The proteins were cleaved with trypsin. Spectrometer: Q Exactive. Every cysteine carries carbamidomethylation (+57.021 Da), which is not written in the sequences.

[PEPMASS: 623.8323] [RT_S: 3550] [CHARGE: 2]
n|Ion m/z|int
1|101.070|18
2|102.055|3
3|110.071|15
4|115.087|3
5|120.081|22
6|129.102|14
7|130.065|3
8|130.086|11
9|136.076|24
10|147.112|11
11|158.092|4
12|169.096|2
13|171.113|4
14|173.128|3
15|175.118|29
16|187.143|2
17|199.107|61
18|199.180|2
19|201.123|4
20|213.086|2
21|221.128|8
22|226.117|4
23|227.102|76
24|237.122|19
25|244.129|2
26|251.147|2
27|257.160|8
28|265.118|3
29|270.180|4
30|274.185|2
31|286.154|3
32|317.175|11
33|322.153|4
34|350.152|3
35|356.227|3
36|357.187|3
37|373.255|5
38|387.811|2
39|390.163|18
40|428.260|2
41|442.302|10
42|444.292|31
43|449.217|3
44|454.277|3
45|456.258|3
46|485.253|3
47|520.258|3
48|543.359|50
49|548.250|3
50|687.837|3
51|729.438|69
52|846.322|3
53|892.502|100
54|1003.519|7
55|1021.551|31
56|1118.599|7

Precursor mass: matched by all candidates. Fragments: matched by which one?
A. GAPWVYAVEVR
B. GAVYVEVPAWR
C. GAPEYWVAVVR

C, namely GAPEYWVAVVR.

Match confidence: 0.99
Interpreted peaks: y1 +R at 175.118 | y2 +V at 274.185 | y3 +V at 373.255 | y4 +A at 444.292 | y5 +V at 543.359 | y6 +W at 729.438 | y7 +Y at 892.502 | y8 +E at 1021.551 | y9 +P at 1118.599 | b3 +GAP at 226.117 | y1-NH3 at 158.092 | y2-NH3 at 257.160 | y3-NH3 at 356.227 | a2 at 101.070 | internal-AP at 169.096 | internal-VA at 171.113 | internal-PE-CO at 199.107 | internal-PE at 227.102 | internal-VAV at 270.180 | internal-WV at 286.154 | internal-YW-CO at 322.153 | internal-YW at 350.152 | internal-PEY at 390.163 | internal-YWV at 449.217 | internal-WVAV at 456.258 | Imm-E at 102.055 | Imm-Y at 136.076